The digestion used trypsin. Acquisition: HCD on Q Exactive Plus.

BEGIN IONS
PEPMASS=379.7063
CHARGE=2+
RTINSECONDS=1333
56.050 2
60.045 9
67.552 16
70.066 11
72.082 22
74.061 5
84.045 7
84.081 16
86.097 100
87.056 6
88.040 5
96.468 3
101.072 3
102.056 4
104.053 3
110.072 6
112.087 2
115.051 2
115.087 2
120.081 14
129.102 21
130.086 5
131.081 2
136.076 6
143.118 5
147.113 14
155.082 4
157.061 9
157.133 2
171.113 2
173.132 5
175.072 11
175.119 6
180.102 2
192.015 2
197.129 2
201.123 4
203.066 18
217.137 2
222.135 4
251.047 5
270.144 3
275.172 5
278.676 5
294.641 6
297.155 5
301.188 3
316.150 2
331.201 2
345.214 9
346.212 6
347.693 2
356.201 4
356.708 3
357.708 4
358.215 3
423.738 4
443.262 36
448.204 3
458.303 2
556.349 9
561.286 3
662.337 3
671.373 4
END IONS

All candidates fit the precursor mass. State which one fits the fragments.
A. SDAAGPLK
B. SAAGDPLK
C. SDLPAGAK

C (SDLPAGAK).

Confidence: firm, 99%
Ion assignments: 60.045 -> a1 | 70.066 -> P immonium | 84.081 -> K-NH3 immonium | 86.097 -> L/I immonium | 88.040 -> D immonium | 129.102 -> y1-H2O | 130.086 -> y1-NH3 | 147.113 -> y1 | 175.072 -> a2 | 201.123 -> y2-NH3 | 203.066 -> b2 | 222.135 -> y5^2 | 275.172 -> y3 | 278.676 -> y6^2 | 297.155 -> PAGA internal | 316.150 -> b3 | 346.212 -> y4 | 443.262 -> y5 | 556.349 -> y6 | 671.373 -> y7